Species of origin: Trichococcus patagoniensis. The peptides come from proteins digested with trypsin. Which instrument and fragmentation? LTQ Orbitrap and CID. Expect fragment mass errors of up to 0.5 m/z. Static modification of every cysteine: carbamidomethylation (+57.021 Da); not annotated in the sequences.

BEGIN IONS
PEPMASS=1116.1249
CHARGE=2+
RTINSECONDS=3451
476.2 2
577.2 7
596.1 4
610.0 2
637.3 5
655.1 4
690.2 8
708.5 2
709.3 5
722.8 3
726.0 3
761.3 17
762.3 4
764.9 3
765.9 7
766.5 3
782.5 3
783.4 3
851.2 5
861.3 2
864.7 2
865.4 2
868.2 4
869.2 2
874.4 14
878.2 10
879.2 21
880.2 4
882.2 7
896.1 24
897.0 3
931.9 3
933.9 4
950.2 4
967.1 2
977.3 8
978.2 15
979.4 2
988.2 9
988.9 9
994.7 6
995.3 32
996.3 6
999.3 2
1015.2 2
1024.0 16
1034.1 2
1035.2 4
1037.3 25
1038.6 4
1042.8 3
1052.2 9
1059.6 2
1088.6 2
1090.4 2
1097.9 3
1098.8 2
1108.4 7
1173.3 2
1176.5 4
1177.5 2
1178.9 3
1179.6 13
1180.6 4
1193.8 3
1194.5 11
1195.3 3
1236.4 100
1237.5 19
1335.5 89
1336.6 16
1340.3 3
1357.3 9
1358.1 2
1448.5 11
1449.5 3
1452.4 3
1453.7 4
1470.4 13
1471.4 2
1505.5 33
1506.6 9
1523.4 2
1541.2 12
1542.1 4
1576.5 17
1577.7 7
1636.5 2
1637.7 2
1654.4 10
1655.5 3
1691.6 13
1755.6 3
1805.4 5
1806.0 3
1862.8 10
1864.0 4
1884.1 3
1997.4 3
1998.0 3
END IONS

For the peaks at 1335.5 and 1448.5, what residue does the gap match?
The residue mass of leucine or isoleucine (L/I) is 113.1, which matches the gap of 113.0.

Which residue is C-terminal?
K = lysine.

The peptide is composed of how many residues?
23 residues.

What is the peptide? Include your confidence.
LAALGNDAGIVGAAYLALTEISK
Match confidence: very strong, 99%

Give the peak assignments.
577.2 -> y5+ | 690.2 -> y6+ +L | 761.3 -> y7+ +A | 874.4 -> y8+ +L | 1037.3 -> y9+ +Y | 1108.4 -> y10+ +A | 1179.6 -> y11+ +A | 1236.4 -> y12+ +G | 1335.5 -> y13+ +V | 1448.5 -> y14+ +I | 1505.5 -> y15+ +G | 1576.5 -> y16+ +A | 1691.6 -> y17+ +D | 1862.8 -> y19+ +GN | 931.9 -> y19++ | 988.2 -> y20++ +L | 1024.0 -> y21++ +A | 655.1 -> b7+ | 726.0 -> b8+ +A | 896.1 -> b10+ +GI | 995.3 -> b11+ +V | 1052.2 -> b12+ +G | 1194.5 -> b14+ +AA | 1357.3 -> b15+ +Y | 1470.4 -> b16+ +L | 1654.4 -> b18+ +AL | 1755.6 -> b19+ +T | 1090.4 -> y10-H2O+ | 878.2 -> b10-H2O+ | 879.2 -> b10-NH3+ | 977.3 -> b11-H2O+ | 978.2 -> b11-NH3+ | 1035.2 -> b12-NH3+ | 1176.5 -> b14-H2O+ | 1340.3 -> b15-NH3+ | 1452.4 -> b16-H2O+ | 1523.4 -> b17-H2O+ | 868.2 -> a10+ | 762.3 -> y7+ isotope | 880.2 -> b10-NH3+ isotope | 897.0 -> b10+ isotope | 979.4 -> b11-NH3+ isotope | 996.3 -> b11+ isotope | 1180.6 -> y11+ isotope | 1195.3 -> b14+ isotope | 1237.5 -> y12+ isotope | 1336.6 -> y13+ isotope | 1449.5 -> y14+ isotope | 1471.4 -> b16+ isotope | 1506.6 -> y15+ isotope | 1655.5 -> b18+ isotope | 1864.0 -> y19+ isotope

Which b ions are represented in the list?
b7, b8, b10, b11, b12, b14, b15, b16, b18 and b19.